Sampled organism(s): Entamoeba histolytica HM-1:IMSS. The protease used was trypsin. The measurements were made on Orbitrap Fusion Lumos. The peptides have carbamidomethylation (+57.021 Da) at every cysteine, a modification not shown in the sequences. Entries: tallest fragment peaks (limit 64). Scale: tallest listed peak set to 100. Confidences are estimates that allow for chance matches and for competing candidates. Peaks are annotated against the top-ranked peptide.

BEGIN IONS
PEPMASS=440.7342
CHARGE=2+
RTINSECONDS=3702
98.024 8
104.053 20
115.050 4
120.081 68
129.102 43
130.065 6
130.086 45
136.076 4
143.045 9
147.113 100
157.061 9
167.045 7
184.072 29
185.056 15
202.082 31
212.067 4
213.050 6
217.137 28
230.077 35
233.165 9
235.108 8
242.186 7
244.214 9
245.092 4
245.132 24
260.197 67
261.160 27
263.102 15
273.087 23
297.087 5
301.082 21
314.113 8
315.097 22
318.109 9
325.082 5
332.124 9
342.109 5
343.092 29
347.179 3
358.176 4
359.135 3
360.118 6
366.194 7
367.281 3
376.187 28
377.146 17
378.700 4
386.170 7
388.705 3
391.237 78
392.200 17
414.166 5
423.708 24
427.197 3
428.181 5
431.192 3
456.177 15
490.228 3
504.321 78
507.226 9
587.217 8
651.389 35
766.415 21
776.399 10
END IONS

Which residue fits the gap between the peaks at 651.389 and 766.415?
The separation is 115.026, consistent with aspartate (D) at residue mass 115.027.

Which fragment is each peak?
imm(M) at 104.053 | imm(F) at 120.081 | y1-H2O at 129.102 | y1-NH3 at 130.086 | y1 at 147.113 | a2 at 202.082 | b2-H2O at 212.067 | b2-NH3 at 213.050 | internal LM-CO at 217.137 | b2 at 230.077 | internal FL-CO at 233.165 | internal DF-CO at 235.108 | y2-H2O at 242.186 | internal LM at 245.132 | y2 at 260.197 | internal FL at 261.160 | internal DF at 263.102 | b3-H2O at 359.135 | b3-NH3 at 360.118 | internal DFL at 376.187 | b3 at 377.146 | y3 at 391.237 | internal FLM at 392.200 | b4 at 490.228 | y4 at 504.321 | internal DFLM at 507.226 | y5 at 651.389 | y6 at 766.415

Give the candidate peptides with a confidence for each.
NDFLMIK
Match confidence: firm, 99%

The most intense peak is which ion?
The signal at m/z 147.113 corresponds to y1, namely the last residue (K), charge 1+.

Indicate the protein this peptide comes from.
60S ribosomal protein L3, putative (EHI_005890, C4LW09), residues 320 to 326 (shared; other genes: 1).

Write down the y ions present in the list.
y1, y2, y3, y4, y5 and y6.